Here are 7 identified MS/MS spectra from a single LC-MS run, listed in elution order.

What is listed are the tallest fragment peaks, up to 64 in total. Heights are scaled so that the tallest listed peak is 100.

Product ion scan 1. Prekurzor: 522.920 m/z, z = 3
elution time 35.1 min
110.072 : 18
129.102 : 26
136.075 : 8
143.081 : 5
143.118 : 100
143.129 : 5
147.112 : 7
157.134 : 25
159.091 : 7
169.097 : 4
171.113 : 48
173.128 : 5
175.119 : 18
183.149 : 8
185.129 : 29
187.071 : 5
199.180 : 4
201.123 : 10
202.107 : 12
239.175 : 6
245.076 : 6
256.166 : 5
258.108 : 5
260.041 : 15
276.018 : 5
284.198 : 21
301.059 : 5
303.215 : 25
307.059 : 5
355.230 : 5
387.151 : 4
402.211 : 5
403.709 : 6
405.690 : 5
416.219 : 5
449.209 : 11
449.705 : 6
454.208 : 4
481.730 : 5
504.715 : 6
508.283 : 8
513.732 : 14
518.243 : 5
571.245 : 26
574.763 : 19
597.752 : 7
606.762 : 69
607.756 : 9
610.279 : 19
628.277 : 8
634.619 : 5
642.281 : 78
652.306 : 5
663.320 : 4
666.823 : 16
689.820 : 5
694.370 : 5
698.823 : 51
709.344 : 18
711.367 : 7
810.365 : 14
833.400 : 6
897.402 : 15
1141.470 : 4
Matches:
- GILAADESTGSM[+15.9949]DKR, probability 99%
Fragment matches: 143.118 -> a2 | 642.281 -> y12++ | 606.762 -> y11++ | 698.823 -> y13++ | 171.113 -> b2 | 185.129 -> int LA | 571.245 -> y10++ | 157.134 -> int LA-CO | 303.215 -> y2 | 284.198 -> b3 | 610.279 -> y12-CH4SO++ | 574.763 -> y11-CH4SO++ | 175.119 -> y1 | 666.823 -> y13-CH4SO++ | 897.402 -> y8 | 513.732 -> y9++ | 810.365 -> y7 | 449.209 -> y8++ | 597.752 -> y11-H2O++ | 245.076 -> int DE | 405.690 -> y7++ | 652.306 -> y5 | 258.108 -> int AAD | 143.081 -> int AA | 355.230 -> b4 | 187.071 -> int AD | 689.820 -> y13-H2O++ | 256.166 -> int LAA | 481.730 -> y9-CH4SO++ | 1141.470 -> y10 | 387.151 -> int AADE

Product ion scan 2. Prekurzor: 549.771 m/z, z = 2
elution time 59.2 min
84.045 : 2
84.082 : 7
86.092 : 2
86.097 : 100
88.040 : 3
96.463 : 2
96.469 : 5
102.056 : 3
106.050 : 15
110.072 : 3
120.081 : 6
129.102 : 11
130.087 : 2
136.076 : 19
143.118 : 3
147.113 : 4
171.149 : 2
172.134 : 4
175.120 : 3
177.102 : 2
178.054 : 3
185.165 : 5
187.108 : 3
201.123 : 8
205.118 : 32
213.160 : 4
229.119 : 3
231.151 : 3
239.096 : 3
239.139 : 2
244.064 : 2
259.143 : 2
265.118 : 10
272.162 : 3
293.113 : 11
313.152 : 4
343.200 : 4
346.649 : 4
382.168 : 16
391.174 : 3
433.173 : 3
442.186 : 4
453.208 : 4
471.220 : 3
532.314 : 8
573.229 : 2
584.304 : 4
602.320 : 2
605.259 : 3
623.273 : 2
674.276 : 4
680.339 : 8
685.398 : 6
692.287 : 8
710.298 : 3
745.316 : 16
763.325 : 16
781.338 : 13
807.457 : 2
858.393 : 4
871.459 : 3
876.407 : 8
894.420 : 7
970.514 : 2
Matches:
- YESATASALVS, probability 99%
Fragment matches: 86.097 -> Imm-L/I | 205.118 -> y2 | 136.076 -> Imm-Y | 763.325 -> b8-H2O | 106.050 -> y1 | 781.338 -> b8 | 293.113 -> b2 | 265.118 -> a2 | 876.407 -> b9-H2O | 692.287 -> b7-H2O | 894.420 -> b9 | 185.165 -> int LV-CO | 343.200 -> int ASAL | 213.160 -> int LV | 187.108 -> y2-H2O | 102.056 -> Imm-E | 605.259 -> b6-H2O | 88.040 -> y1-H2O | 710.298 -> b7 | 433.173 -> b4-H2O | 272.162 -> int SAL | 84.045 -> Imm-E-H2O | 623.273 -> b6

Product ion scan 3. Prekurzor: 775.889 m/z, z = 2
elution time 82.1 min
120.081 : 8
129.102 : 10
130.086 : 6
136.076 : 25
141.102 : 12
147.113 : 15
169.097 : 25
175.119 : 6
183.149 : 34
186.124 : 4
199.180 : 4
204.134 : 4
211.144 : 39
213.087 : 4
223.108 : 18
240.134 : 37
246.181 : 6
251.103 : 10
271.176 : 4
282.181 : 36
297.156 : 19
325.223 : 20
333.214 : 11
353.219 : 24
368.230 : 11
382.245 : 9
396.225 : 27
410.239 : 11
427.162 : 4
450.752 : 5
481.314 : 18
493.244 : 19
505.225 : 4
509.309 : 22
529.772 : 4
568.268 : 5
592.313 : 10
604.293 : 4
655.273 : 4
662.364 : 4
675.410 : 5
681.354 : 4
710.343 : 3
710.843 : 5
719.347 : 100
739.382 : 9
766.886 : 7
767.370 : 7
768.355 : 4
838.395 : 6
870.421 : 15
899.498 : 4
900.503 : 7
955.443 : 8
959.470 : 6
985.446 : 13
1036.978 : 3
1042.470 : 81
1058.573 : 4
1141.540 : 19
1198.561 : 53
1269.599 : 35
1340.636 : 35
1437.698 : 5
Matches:
- LPAAGVGDMFVC[+57.0215]SVK, probability 99%
Fragment matches: 719.347 -> y14++ | 1042.470 -> y9 | 1198.561 -> y11 | 211.144 -> b2 | 240.134 -> int PAA | 282.181 -> b3 | 1269.599 -> y12 | 1340.636 -> y13 | 183.149 -> a2 | 396.225 -> int PAAGV | 169.097 -> int PA | 353.219 -> b4 | 509.309 -> b6 | 325.223 -> a4 | 297.156 -> int PAAG | 1141.540 -> y10 | 493.244 -> y4 | 481.314 -> a6 | 147.113 -> y1 | 870.421 -> y7 | 985.446 -> y8 | 141.102 -> int PA-CO | 410.239 -> b5 | 333.214 -> y3 | 129.102 -> y1-H2O | 592.313 -> y5 | 739.382 -> y6 | 382.245 -> a5 | 120.081 -> Imm-F | 766.886 -> precursor-H2O++ | 767.370 -> precursor-NH3++ | 130.086 -> y1-NH3 | 246.181 -> y2 | 959.470 -> b10 | 1437.698 -> y14 | 710.843 -> y14-H2O++ isotope | 681.354 -> b8 | 710.343 -> y14-H2O++

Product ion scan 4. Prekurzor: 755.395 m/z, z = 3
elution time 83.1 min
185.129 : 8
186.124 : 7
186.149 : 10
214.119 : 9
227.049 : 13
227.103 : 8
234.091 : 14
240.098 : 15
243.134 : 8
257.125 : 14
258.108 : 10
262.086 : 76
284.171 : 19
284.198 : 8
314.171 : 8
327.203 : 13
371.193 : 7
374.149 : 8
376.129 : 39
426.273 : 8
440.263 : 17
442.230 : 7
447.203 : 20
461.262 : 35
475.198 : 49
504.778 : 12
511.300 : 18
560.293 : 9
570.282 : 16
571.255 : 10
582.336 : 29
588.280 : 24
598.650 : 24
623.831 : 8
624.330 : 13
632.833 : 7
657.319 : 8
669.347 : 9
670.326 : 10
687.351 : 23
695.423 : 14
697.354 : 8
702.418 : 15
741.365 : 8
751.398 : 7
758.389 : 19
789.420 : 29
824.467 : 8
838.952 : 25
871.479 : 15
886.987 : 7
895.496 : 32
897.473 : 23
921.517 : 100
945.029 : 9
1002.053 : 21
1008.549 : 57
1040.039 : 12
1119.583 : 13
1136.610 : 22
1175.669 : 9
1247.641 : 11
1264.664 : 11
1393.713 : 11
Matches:
- TC[+57.0215]NVLVALEQQSPEIAAGVHK, probability 99%
Fragment matches: 921.517 -> y9 | 262.086 -> b2 | 1008.549 -> y10 | 475.198 -> b4 | 376.129 -> b3 | 461.262 -> y9++ | 895.496 -> y17++ | 789.420 -> y15++ | 582.336 -> y6 | 838.952 -> y16++ | 588.280 -> b5 | 687.351 -> b6 | 1136.610 -> y11 | 1002.053 -> y19++ | 447.203 -> a4 | 758.389 -> b7 | 284.171 -> y2 | 511.300 -> y5 | 440.263 -> y4 | 240.098 -> int EQ-H2O | 871.479 -> b8 | 257.125 -> int QQ | 695.423 -> y7 | 234.091 -> a2 | 624.330 -> y12-NH3++ | 1119.583 -> y11-NH3 | 327.203 -> int NVL | 504.778 -> y10++ | 1247.641 -> y12-NH3 | 1264.664 -> y12 | 1393.713 -> y13 | 258.108 -> int EQ | 571.255 -> b5-NH3 | 670.326 -> b6-NH3 | 945.029 -> y18++ | 560.293 -> y11-NH3++ | 669.347 -> b6-H2O | 214.119 -> int NV | 741.365 -> b7-NH3 | 314.171 -> int ALE | 284.198 -> int LVA | 374.149 -> int C[+57.0215]NV | 824.467 -> y8 | 697.354 -> y13++ | 227.103 -> int PE | 426.273 -> int NVLV | 185.129 -> int AL | 623.831 -> y12-H2O++ | 243.134 -> int LE | 442.230 -> int ALEQ | 371.193 -> int LEQ | 186.124 -> int NV-CO | 886.987 -> y17-NH3++ | 632.833 -> y12++

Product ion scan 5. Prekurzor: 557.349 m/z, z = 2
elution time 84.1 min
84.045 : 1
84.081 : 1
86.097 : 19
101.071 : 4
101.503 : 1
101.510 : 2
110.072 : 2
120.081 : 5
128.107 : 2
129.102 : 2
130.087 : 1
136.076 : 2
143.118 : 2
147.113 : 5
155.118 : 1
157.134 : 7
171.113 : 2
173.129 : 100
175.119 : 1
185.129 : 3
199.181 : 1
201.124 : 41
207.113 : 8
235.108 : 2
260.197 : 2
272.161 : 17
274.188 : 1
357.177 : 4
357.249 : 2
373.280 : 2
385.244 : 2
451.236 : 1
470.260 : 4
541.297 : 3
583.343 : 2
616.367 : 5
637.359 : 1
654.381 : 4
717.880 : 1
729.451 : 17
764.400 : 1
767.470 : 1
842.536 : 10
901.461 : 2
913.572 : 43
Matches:
- TVAIINELIK, probability 99%
Fragment matches: 173.129 -> a2 | 913.572 -> y8 | 201.124 -> b2 | 86.097 -> Imm-L/I | 272.161 -> b3 | 729.451 -> y6 | 842.536 -> y7 | 157.134 -> int AI-CO | 616.367 -> y5 | 147.113 -> y1 | 470.260 -> int IINE | 357.177 -> int INE | 185.129 -> int AI | 129.102 -> y1-H2O | 385.244 -> b4 | 260.197 -> y2 | 373.280 -> y3 | 171.113 -> int VA | 143.118 -> int VA-CO | 357.249 -> a4 | 84.045 -> Imm-E-H2O | 84.081 -> Imm-K-NH3 | 130.087 -> y1-NH3

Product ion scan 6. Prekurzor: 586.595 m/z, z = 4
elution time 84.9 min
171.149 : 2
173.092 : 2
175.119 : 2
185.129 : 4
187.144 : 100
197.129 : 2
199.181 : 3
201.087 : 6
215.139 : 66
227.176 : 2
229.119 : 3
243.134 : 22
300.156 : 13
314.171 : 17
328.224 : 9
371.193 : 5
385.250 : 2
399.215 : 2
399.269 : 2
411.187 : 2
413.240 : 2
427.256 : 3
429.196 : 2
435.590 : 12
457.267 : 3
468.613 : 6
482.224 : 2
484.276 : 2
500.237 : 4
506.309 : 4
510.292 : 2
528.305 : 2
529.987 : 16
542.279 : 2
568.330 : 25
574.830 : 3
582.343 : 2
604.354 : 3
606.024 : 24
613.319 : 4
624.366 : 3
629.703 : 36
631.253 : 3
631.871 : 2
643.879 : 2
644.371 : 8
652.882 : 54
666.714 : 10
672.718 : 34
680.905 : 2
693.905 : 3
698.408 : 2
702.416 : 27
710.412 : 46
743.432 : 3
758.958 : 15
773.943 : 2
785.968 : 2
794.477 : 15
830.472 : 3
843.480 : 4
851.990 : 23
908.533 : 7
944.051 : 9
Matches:
- TLLEALDAIVPPTRPTNRPLR, probability 99%
Fragment matches: 187.144 -> a2 | 215.139 -> b2 | 652.882 -> y11++ | 710.412 -> y19+++ | 629.703 -> y17+++ | 672.718 -> y18+++ | 702.416 -> y12++ | 568.330 -> y15+++ | 606.024 -> y16+++ | 851.990 -> y15++ | 243.134 -> int LE | 314.171 -> int LEA | 529.987 -> y14+++ | 758.958 -> y13++ | 794.477 -> y14++ | 300.156 -> int ALD | 435.590 -> y11+++ | 944.051 -> y17++ | 328.224 -> b3 | 644.371 -> y11-NH3++ | 908.533 -> y16++ | 468.613 -> y12+++ | 201.087 -> int EA | 371.193 -> int ALDA | 506.309 -> y13+++ | 185.129 -> int AL | 843.480 -> y15-NH3++ | 457.267 -> b4 | 693.905 -> y12-NH3++ | 229.119 -> int LD | 199.181 -> int LL-CO | 604.354 -> y10++ | 427.256 -> y7++ | 227.176 -> int LL | 643.879 -> y11-H2O++ | 510.292 -> b5-H2O | 173.092 -> int EA-CO | 429.196 -> int EALD | 528.305 -> b5 | 175.119 -> y1 | 413.240 -> int LDAI | 785.968 -> y14-NH3++ | 197.129 -> b2-H2O | 582.343 -> precursor-NH3++++

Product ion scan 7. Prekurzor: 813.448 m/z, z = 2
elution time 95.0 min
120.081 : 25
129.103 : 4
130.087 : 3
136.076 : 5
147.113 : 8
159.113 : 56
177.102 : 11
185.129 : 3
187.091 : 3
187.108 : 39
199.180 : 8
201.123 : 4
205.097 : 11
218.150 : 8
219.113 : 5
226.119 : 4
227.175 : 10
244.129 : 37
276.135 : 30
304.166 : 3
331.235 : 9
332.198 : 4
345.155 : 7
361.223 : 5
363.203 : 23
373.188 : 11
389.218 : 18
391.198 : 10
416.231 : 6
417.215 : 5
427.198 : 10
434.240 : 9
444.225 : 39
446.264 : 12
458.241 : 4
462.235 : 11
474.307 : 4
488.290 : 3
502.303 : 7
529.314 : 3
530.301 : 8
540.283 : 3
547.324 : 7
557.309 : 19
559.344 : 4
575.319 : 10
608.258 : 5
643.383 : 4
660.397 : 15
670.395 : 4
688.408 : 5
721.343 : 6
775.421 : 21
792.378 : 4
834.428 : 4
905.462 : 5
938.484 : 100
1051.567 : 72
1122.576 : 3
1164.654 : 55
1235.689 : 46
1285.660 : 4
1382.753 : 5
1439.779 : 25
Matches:
- SVGFALIYDTLDLAK, probability 99%
Fragment matches: 938.484 -> y8 | 1051.567 -> y9 | 159.113 -> a2 | 1164.654 -> y10 | 1235.689 -> y11 | 187.108 -> b2 | 444.225 -> b5-H2O | 244.129 -> b3 | 276.135 -> int GFA | 1439.779 -> y13 | 120.081 -> Imm-F | 363.203 -> a4 | 775.421 -> y7 | 557.309 -> b6-H2O | 389.218 -> int GFAL | 660.397 -> y6 | 446.264 -> y4 | 205.097 -> int GF | 373.188 -> b4-H2O | 177.102 -> int GF-CO | 462.235 -> b5 | 575.319 -> b6 | 227.175 -> int LI | 391.198 -> b4 | 434.240 -> a5 | 331.235 -> y3 | 218.150 -> y2 | 199.180 -> int LI-CO | 147.113 -> y1 | 547.324 -> a6 | 688.408 -> b7 | 136.076 -> Imm-Y | 219.113 -> int FA | 1382.753 -> y12 | 332.198 -> int FAL | 559.344 -> y5 | 129.103 -> y1-H2O | 670.395 -> b7-H2O | 201.123 -> y2-NH3 | 226.119 -> b3-H2O | 185.129 -> int AL | 304.166 -> int VGF | 130.087 -> y1-NH3

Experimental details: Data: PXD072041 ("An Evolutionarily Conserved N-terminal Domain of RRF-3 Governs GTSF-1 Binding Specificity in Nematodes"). Species listed for the study: Caenorhabditis briggsae and Pristionchus pacificus. Gravid adult lysate immunoprecipitation; short SDS-PAGE run, in-gel trypsin digestion, StageTip desalting; nano-LC C18 94 min gradient on Q Exactive Plus, top 10 data-dependent acquisition, label-free quantification with MaxQuant. Sample conditions: material: whole animals (gravid adults); genotype: wild type; treatment: IgG control (rabbit IgG); time: adult; extract: immunoprecipitation. Protease used: trypsin. Instrument = Q Exactive Plus; fragmentation = HCD.